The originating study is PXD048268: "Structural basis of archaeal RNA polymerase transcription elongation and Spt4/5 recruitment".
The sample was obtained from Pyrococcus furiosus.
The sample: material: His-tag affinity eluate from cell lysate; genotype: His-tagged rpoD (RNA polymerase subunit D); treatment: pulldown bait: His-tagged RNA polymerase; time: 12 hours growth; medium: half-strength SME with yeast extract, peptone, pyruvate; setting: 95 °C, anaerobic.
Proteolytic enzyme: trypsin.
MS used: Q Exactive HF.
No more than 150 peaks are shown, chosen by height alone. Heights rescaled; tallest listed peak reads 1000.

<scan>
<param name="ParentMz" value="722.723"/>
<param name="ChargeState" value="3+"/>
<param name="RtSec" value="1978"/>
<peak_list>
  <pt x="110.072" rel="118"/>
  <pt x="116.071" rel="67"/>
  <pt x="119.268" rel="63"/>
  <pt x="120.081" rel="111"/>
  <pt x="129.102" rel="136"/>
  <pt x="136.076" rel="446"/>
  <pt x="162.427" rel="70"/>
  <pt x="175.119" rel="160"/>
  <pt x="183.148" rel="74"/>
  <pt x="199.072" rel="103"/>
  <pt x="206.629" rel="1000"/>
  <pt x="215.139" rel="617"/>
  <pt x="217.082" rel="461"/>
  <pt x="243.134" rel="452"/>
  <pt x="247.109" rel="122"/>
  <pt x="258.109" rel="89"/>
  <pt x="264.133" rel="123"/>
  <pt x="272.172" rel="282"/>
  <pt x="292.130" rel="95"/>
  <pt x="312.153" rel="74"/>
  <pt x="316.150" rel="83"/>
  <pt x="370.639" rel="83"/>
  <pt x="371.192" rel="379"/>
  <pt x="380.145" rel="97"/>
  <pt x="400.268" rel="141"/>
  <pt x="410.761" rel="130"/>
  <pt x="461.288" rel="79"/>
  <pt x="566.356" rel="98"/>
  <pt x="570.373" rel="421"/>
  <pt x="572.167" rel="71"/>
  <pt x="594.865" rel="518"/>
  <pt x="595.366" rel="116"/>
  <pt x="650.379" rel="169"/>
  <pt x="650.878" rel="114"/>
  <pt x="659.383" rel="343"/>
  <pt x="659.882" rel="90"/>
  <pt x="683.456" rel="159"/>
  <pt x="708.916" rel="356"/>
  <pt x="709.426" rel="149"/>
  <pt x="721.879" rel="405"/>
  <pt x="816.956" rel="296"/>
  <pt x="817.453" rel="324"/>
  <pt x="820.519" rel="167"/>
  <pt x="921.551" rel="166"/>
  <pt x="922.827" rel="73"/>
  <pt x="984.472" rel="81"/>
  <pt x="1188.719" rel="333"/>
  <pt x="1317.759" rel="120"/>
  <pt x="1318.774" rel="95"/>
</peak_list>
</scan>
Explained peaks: 175.119 y_1; 272.172 y_2; 400.268 y_3; 570.373 y_5; 683.456 y_6; 820.519 y_7; 410.761 y_7++; 921.551 y_8; 461.288 y_8++; 566.356 y_10++; 1188.719 y_11; 594.865 y_11++; 1317.759 y_12; 659.383 y_12++; 708.916 y_13++; 816.956 y_15++; 243.134 b_2; 371.192 b_3; 650.379 y_12-H2O++; 215.139 a_2; 199.072 int. SE-H2O; 217.082 int. SE; 258.109 int. EQ; 264.133 int. QY-CO; 292.130 int. QY; 316.150 int. SEV; 380.145 int. YSE; 110.072 H immonium; 136.076 Y immonium; 595.366 y_11++ isotope; 650.878 y_12-H2O++ isotope; 659.882 y_12++ isotope; 817.453 y_15++ isotope
Peptide call: LEQYSEVEGPITHLAVKPR
Est. probability: 99%
Alternatives: none
Molecular formula: C97H156N26O30
Theoretical neutral mass: 2165.1481 Da
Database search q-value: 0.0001
Protein's organism: Pyrococcus furiosus
Order taken from the database: L1-E2, S5-E6, P10-I11, A15-V16